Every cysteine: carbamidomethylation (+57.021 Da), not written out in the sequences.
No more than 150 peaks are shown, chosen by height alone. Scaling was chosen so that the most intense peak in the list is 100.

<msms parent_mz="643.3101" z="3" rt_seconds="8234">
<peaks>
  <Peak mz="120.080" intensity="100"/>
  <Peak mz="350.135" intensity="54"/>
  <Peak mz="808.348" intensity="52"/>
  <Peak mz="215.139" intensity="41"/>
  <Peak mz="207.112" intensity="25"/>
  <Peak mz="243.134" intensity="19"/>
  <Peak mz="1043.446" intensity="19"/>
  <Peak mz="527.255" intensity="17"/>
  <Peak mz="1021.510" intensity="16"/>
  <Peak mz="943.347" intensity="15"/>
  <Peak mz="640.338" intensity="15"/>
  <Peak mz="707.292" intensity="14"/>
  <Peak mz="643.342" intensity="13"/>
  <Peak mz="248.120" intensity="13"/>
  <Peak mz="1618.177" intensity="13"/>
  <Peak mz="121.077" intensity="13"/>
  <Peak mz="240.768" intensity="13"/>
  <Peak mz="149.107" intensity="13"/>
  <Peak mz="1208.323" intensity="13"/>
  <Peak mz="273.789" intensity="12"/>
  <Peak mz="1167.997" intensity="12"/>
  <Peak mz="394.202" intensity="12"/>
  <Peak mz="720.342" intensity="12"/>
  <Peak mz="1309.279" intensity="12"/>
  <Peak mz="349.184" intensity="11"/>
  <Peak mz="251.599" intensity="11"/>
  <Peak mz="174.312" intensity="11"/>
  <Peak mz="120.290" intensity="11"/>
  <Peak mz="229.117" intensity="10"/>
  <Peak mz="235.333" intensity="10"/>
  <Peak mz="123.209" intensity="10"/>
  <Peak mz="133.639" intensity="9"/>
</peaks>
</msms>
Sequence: RPSEGIFSFVTDNESSR
Est. probability: 0.90
Error: +0.7 ppm
Bond coverage: 7 of 16
Taxon: Physcomitrium patens
Marked peaks:
120.080,immonium F
808.348,y7
527.255,b5
1021.510,b9
640.338,b6
707.292,y6
394.202,b7 2+
349.184,y3

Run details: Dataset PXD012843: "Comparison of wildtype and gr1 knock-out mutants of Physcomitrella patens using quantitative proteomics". Species: Physcomitrium patens. Experimental condition: material: protonema; treatment: high light; time: 1 h; mixed genotypes: wild type background (plastid roGFP2 sensor line) and gr1 knockout. Protein digestion was performed with trypsin. Mass spectrometer: Q Exactive. Fragmentation method: HCD.